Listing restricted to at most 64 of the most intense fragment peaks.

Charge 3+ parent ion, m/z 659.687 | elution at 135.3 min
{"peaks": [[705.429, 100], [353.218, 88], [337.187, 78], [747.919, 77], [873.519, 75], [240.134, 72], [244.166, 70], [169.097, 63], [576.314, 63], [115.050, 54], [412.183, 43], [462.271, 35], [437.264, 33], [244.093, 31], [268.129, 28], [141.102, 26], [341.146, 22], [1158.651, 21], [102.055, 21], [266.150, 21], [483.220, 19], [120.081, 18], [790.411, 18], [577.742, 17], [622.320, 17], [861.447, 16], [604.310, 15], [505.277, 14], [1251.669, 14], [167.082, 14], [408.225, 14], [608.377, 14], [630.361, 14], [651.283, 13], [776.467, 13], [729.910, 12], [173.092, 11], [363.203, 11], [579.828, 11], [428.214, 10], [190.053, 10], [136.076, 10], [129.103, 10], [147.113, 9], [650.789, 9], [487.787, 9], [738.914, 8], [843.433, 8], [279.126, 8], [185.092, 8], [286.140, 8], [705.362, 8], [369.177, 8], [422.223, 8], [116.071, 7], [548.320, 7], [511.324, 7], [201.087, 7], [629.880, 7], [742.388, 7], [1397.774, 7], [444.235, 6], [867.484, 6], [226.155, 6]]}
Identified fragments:
* 147.113 = y1 +K
* 244.166 = y2 +P
* 511.324 = y5 +PAV
* 608.377 = y6 +P
* 705.429 = y7 +P
* 353.218 = y7++
* 776.467 = y8 +A
* 873.519 = y9 +P
* 437.264 = y9++
* 487.787 = y10++ +T
* 1158.651 = y12 +PS
* 579.828 = y12++
* 1397.774 = y15 +PAA
* 747.919 = y16++ +P
* 867.484 = y19++ +PAA
* 115.050 = b1 +[Carbamyl]-A
* 244.093 = b2 +E
* 341.146 = b3 +P
* 412.183 = b4 +A
* 483.220 = b5 +A
* 129.103 = y1-H2O
* 226.155 = y2-H2O
* 738.914 = y16-H2O++
* 141.102 = internal PA-CO
* 167.082 = internal PS-H2O
* 169.097 = internal PA
* 185.092 = internal PS
* 240.134 = internal PAA
* 266.150 = internal APP
* 268.129 = internal PST-H2O
* 286.140 = internal PST
* 337.187 = internal PAAP
* 363.203 = internal PAPP
* 369.177 = internal EPAA
* 462.271 = internal PPPAV
* 505.277 = internal PAAPPA
* 102.055 = Imm-E
Call: [Carbamyl]-AEPAAPPAAPSTPAPPPAVPK
Match probability: 99%
Bond coverage: 15 of 20
Taxon: Homo sapiens
Measured neutral mass: 1976.039 Da
Residues whose order the peaks leave open: P7-A9, P10-S11, P17-V19

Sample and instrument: The origin of the sample is Homo sapiens. Conditions of this sample: material: cells; strain: 143B.TK- and its rho0 derivative (mixed); method: SILAC labelling, Q Exactive; silac mix: rho0 cells versus parental 143B.TK- cells. Proteolytic enzyme: trypsin. Fragmentation technique: HCD.